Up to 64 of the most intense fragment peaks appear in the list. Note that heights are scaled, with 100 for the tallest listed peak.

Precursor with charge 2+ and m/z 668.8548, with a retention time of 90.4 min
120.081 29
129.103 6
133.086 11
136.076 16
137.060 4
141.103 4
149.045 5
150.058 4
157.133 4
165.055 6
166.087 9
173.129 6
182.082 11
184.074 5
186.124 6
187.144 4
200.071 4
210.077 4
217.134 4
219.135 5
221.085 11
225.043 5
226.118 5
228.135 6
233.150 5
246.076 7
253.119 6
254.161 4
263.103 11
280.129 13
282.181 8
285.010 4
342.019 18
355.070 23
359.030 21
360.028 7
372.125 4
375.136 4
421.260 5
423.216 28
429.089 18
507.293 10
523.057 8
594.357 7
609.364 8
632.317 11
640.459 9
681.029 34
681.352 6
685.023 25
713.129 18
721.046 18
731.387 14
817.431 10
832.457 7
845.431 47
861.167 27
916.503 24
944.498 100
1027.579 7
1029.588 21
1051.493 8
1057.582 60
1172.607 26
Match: RPYSQVNVLNF
Match confidence: almost certain, 99%
Chemical formula: C61H93N17O17
Precursor mass error: +1.1 ppm
Source protein: Utrophin (UTRN, P46939)
Location: 165-175
Protein's organism: Homo sapiens
Neutral mass: 1335.695 Da
Order taken from the database: R1-P2, Y3-Q5
What each peak is: b8 (944.498), b9 (1057.582), b7 (845.431), immonium F (120.081), b7(2+) (423.216), a8 (916.503), a9 (1029.588), immonium Y (136.076), b6 (731.387), y2 (280.129), y2-NH3 (263.103), b5 (632.317), a7 (817.431), y1 (166.087), b2 (254.161)

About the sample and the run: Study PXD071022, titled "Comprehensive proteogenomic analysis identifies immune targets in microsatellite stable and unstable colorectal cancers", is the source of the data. The sample is from Homo sapiens. Conditions of this sample: material: primary tumor tissue (colon); clinical group: colorectal adenocarcinoma; extract: HLA class I peptides (W6/32 immunoprecipitation). No protease was used to prepare these peptides. Instrument = Orbitrap Ascend.